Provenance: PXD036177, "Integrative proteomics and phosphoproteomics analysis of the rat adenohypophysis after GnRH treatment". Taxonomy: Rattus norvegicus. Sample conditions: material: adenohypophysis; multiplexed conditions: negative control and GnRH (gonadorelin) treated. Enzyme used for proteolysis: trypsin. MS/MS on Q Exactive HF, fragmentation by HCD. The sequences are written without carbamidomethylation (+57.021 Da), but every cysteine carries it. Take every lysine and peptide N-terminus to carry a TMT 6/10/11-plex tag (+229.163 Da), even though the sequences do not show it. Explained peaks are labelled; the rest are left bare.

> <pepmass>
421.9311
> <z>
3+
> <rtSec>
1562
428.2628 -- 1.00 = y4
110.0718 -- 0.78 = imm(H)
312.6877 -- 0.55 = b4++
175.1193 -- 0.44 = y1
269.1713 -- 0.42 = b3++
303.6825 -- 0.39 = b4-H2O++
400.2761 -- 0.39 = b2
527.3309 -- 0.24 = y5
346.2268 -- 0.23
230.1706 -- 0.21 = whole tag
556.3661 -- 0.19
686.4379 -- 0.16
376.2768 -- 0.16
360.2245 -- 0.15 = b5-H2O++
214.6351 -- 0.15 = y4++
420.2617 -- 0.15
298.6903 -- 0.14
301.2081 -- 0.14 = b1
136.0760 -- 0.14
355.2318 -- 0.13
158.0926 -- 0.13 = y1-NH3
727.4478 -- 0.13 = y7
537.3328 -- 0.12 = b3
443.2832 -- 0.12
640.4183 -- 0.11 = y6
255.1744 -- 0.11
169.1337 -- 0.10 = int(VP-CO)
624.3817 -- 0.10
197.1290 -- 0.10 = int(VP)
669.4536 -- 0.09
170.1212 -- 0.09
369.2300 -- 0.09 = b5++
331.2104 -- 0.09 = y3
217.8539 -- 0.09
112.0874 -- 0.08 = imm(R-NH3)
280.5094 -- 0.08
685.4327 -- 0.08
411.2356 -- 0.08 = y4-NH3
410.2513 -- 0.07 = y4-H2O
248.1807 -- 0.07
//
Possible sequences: {"AVHSLVPVGR": "99%"}
Backbone bonds with an ion: 8 of 9; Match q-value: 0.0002; Protein: Lipopolysaccharide-responsive and beige-like anchor protein (Lrba, A0A0G2JYR4); Protein's organism: Rattus norvegicus; Stretches of unproven order: V8-G9